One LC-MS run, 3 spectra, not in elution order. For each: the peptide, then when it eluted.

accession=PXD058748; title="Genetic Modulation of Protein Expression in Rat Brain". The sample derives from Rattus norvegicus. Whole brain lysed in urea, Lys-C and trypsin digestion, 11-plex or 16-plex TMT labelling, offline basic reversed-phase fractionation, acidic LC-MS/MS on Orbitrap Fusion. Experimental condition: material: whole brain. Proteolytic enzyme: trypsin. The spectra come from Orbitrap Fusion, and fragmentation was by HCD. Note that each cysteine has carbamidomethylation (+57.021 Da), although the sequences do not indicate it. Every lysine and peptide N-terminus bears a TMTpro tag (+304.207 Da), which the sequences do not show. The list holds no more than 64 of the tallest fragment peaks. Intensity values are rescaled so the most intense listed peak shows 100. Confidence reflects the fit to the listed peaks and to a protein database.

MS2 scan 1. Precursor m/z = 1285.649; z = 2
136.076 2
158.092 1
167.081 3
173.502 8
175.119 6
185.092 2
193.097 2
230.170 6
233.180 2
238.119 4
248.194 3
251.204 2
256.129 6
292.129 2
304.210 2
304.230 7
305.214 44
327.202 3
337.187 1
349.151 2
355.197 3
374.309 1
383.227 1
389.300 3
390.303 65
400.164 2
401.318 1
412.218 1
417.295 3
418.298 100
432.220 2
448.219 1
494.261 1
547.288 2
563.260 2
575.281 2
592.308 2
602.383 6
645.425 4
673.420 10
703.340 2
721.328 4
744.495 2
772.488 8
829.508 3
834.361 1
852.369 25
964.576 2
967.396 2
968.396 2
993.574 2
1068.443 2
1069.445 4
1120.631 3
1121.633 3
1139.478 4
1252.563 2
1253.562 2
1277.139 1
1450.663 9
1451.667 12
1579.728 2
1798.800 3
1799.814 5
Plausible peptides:
- IPSAVGYQPTLATDMGTMQER, 0.99
Fragment assignments: Imm-Y (136.076) | y1-NH3 (158.092) | int PS-H2O (167.081) | y1 (175.119) | int PS (185.092) | int PSA-H2O (238.119) | int PSA (256.129) | int YQ (292.129) | whole tag (305.214) | int GYQ (349.151) | int PSAV (355.197) | int PTLA (383.227) | a1 (390.303) | int PSAVG (412.218) | b1 (418.298) | y3 (432.220) | int VGYQ (448.219) | y4 (563.260) | int PSAVGY (575.281) | b3 (602.383) | a4 (645.425) | b4 (673.420) | y6 (721.328) | a5 (744.495) | b5 (772.488) | b6 (829.508) | y7-H2O (834.361) | y7 (852.369) | y8 (967.396) | y8 isotope (968.396) | y9 (1068.443) | b8 (1120.631) | b8 isotope (1121.633) | y10 (1139.478) | y11 (1252.563) | y11 isotope (1253.562) | parent-NH3^2 (1277.139) | y13 (1450.663) | y13 isotope (1451.667) | y16 (1798.800) | y16 isotope (1799.814)
RT (min): 85.2

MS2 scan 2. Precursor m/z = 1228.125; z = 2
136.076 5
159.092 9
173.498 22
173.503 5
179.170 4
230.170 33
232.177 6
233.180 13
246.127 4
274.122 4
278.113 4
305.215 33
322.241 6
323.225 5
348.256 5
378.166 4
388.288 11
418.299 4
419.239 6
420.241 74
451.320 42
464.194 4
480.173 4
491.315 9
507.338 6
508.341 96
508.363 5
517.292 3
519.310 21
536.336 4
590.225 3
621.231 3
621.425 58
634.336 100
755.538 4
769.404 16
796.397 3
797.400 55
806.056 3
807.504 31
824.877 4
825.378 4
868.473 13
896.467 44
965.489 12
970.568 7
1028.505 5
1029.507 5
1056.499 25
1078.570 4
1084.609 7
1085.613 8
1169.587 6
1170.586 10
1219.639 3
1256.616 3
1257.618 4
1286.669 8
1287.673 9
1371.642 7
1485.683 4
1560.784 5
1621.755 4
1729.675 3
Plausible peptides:
- DVDYVCISDNYWLGK, 0.99
Fragment assignments: Imm-Y (136.076) | Imm-W (159.092) | int CI-CO (246.127) | int CI (274.122) | int NY (278.113) | whole tag (305.215) | int VDY (378.166) | b1 (420.241) | y1 (451.320) | int NYW (464.194) | int SDNY (480.173) | a2 (491.315) | y2 (508.341) | b2 (519.310) | y3 (621.425) | b3 (634.336) | a4 (769.404) | b4 (797.400) | y4 (807.504) | a5 (868.473) | b5 (896.467) | y5 (970.568) | a6 (1028.505) | a6 isotope (1029.507) | b6 (1056.499) | y6 (1084.609) | y6 isotope (1085.613) | b7 (1169.587) | b8 (1256.616) | b8 isotope (1257.618) | y8 (1286.669) | y8 isotope (1287.673) | b9 (1371.642) | b10 (1485.683)
RT (min): 92.3

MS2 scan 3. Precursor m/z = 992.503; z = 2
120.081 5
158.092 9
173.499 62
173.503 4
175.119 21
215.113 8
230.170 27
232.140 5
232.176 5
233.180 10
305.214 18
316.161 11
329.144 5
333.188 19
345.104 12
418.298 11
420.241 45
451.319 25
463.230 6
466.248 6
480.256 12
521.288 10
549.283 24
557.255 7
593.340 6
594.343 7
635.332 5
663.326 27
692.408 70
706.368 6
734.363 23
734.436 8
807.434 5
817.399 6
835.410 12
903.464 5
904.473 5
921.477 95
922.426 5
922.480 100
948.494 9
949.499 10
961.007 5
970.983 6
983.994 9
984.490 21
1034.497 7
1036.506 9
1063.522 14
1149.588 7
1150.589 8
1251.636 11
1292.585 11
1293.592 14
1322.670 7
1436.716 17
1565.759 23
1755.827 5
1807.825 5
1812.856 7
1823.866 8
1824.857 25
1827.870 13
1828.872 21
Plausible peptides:
- DENATLDGGDVLFTGR, 0.99
Fragment assignments: Imm-F (120.081) | y1-NH3 (158.092) | y1 (175.119) | y2-NH3 (215.113) | y2 (232.140) | whole tag (305.214) | y3-NH3 (316.161) | int GGDV (329.144) | y3 (333.188) | int DGGD (345.104) | b1 (420.241) | y4-NH3 (463.230) | y4 (480.256) | a2 (521.288) | b2 (549.283) | y5 (593.340) | a3 (635.332) | b3 (663.326) | y6 (692.408) | a4 (706.368) | b4 (734.363) | y7 (807.434) | b5-H2O (817.399) | b5 (835.410) | y9-H2O (903.464) | y9-H2O isotope (904.473) | y9 (921.477) | y9 isotope (922.480) | b6 (948.494) | b6 isotope (949.499) | parent-NH3^2 (983.994) | parent-NH3^2 isotope (984.490) | y10 (1036.506) | b7 (1063.522) | y11 (1149.588) | y11 isotope (1150.589) | b10 (1292.585) | b10 isotope (1293.592)
RT (min): 67.7